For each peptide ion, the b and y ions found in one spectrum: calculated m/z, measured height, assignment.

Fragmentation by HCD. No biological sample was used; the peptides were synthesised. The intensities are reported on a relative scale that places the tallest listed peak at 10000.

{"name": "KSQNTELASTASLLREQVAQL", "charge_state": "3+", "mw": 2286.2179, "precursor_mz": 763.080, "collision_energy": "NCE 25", "mz": [132.102, 260.160, 331.198, 401.209, 430.266, 436.727, 480.243, 566.286, 609.802, 666.344, 688.326, 722.886, 800.936, 843.468, 865.458, 872.447, 929.487, 956.552, 959.479, 979.021, 1014.540, 1078.569, 1156.668], "intensity": [886, 3418, 2405, 380, 633, 633, 253, 380, 759, 380, 506, 506, 2025, 759, 1519, 759, 7593, 1266, 380, 10000, 9873, 1898, 506], "ion": ["y1", "y2", "y3", "b7^2", "y4", "b8^2", "b9^2", "b11^2", "b12^2", "b13^2", "b6", "b14^2", "b15^2", "y7", "b16^2", "b8", "b17^2", "y8", "b9", "b18^2", "b19^2", "b20^2", "y10"]}

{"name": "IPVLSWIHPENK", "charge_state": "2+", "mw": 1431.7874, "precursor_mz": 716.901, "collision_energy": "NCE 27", "mz": [147.113, 211.144, 261.156, 310.213, 390.198, 423.297, 487.251, 505.756, 510.329, 562.298, 586.827, 611.833, 624.310, 643.848, 660.359, 696.408, 737.394, 809.492, 923.473, 946.551, 1010.505, 1123.589, 1172.646, 1222.658, 1286.689, 1319.711], "intensity": [300, 1899, 1100, 3101, 200, 1000, 4900, 200, 500, 600, 200, 600, 1801, 300, 10000, 900, 1200, 700, 1400, 1500, 3501, 2800, 300, 1801, 100, 600], "ion": ["y1", "b2", "y2", "b3", "y3", "b4", "y4", "y8^2", "b5", "y9^2", "b10^2", "y10^2", "y5", "b11^2", "y11^2", "b6", "y6", "b7", "y7", "b8", "y8", "y9", "b10", "y10", "b11", "y11"]}

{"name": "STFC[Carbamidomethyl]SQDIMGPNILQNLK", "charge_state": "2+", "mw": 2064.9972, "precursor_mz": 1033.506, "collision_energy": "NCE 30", "mz": [147.113, 189.087, 260.197, 336.155, 374.240, 496.186, 502.298, 583.218, 615.382, 728.466, 826.304, 939.388, 939.562, 996.584, 1127.624, 1240.708, 1355.735, 1483.794, 1570.826], "intensity": [1200, 800, 1300, 200, 2400, 1000, 3000, 200, 3799, 400, 1700, 600, 3401, 10000, 6299, 1801, 1700, 500, 1000], "ion": ["y1", "b2", "y2", "b3", "y3", "b4", "y4", "b5", "y5", "y6", "b7", "b8", "y8", "y9", "y10", "y11", "y12", "y13", "y14"]}

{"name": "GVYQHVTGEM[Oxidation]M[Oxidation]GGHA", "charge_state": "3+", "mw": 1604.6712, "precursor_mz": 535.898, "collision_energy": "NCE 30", "mz": [157.097, 227.114, 284.135, 318.117, 320.160, 341.157, 411.149, 461.673, 488.192, 579.737, 585.278, 635.228, 643.766, 684.346, 725.298, 785.394, 821.292, 842.416, 922.339, 971.458, 1021.408, 1158.467], "intensity": [3999, 1801, 600, 2400, 400, 2800, 600, 600, 3301, 6001, 1300, 3401, 1000, 1300, 10000, 900, 2300, 700, 3799, 1300, 1300, 600], "ion": ["b2", "y2", "y3", "y6^2", "b3", "y4", "y8^2", "y9^2", "y5", "y11^2", "b5", "y6", "y12^2", "b6", "y13^2", "b7", "y8", "b8", "y9", "b9", "y10", "y11"]}

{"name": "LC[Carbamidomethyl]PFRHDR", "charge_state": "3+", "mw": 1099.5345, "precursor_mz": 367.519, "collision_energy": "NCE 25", "mz": [175.119, 274.122, 365.691, 406.205, 414.217, 427.205, 494.233], "intensity": [1200, 700, 300, 400, 10000, 200, 2800], "ion": ["y1", "b2", "y5^2", "b6^2", "y6^2", "y3", "y7^2"]}

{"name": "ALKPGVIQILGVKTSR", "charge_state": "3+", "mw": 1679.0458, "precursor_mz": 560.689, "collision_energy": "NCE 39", "mz": [175.119, 185.128, 246.150, 262.151, 324.195, 363.199, 380.737, 437.279, 467.298, 491.294, 501.309, 557.851, 566.366, 590.362, 635.896, 647.383, 679.450, 684.422, 748.470, 760.468, 807.509, 873.552, 920.593, 1001.610, 1114.694, 1213.763, 1270.784], "intensity": [3035, 893, 179, 357, 714, 1428, 714, 357, 357, 2500, 536, 714, 1071, 1071, 714, 10000, 893, 2678, 714, 8750, 536, 5356, 179, 5537, 2500, 357, 714], "ion": ["y1", "b2", "y4^2", "y2", "y6^2", "y3", "y7^2", "y8^2", "b5", "y4", "y9^2", "y10^2", "b6", "y5", "y12^2", "y6", "b7", "y13^2", "y14^2", "y7", "b8", "y8", "b9", "y9", "y10", "y11", "y12"]}

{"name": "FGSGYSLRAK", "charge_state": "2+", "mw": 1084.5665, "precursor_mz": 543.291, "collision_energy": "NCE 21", "mz": [147.113, 205.097, 218.150, 292.129, 349.151, 374.251, 397.730, 441.246, 469.756, 487.335, 512.214, 574.367, 737.430, 794.452, 868.431, 881.484, 938.505, 939.468], "intensity": [1349, 2922, 1124, 1686, 899, 1236, 1349, 10000, 5620, 1573, 1573, 6182, 2360, 3035, 562, 2922, 2472, 1461], "ion": ["y1", "b2", "y2", "b3", "b4", "y3", "y7^2", "y8^2", "y9^2", "y4", "b5", "y5", "y6", "y7", "b8", "y8", "y9", "b9"]}

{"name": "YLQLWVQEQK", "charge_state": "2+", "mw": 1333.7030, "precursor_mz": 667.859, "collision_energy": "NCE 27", "mz": [147.113, 275.171, 277.155, 404.214, 405.213, 409.214, 518.297, 529.785, 532.273, 586.327, 631.341, 704.377, 803.445, 817.420, 930.504, 931.504, 1058.563, 1060.546, 1171.647], "intensity": [800, 800, 3701, 1200, 6201, 500, 1500, 1400, 3101, 600, 4900, 900, 600, 10000, 8398, 1700, 6099, 200, 500], "ion": ["y1", "y2", "b2", "y3", "b3", "y6^2", "b4", "y8^2", "y4", "y9^2", "y5", "b5", "b6", "y6", "y7", "b7", "y8", "b8", "y9"]}